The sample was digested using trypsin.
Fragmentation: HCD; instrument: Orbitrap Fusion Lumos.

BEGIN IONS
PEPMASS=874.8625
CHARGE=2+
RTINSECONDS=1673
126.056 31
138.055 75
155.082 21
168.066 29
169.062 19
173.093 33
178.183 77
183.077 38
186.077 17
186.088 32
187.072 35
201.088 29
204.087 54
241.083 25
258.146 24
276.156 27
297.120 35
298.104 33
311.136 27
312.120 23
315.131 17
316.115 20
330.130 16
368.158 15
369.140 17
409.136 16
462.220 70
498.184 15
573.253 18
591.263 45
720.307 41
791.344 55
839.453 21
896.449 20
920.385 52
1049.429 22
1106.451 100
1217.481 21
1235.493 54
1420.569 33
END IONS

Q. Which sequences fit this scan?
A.
1. EAQGQEGEEAEEGEEK, probability 99%

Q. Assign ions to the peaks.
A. 169.06 is int EG-H2O, 173.09 is a2, 183.08 is b2-H2O, 186.09 is int QG, 187.07 is int EG, 201.09 is b2, 258.15 is y2-H2O, 276.16 is y2, 297.12 is int GQE-H2O, 298.10 is int EGE-H2O, 311.14 is b3-H2O, 312.12 is b3-NH3, 315.13 is int GQE, 316.12 is int EGE, 330.13 is int EEA, 368.16 is b4-H2O, 369.14 is b4-NH3, 462.22 is y4, 573.25 is y5-H2O, 591.26 is y5, 720.31 is y6, 791.34 is y7, 920.39 is y8, 1049.43 is y9, 1106.45 is y10, 1217.48 is y11-H2O, 1235.49 is y11, 1420.57 is y13

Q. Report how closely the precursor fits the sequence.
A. Error in ppm: +4.8 (calculated m/z 874.8583).

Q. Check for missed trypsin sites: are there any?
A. No missed cleavages.

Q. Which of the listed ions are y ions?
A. y2, y4, y5, y6, y7, y8, y9, y10, y11 and y13.

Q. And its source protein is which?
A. Neurofilament heavy polypeptide (Nefh, P19246, Mus musculus), residues 475 to 490.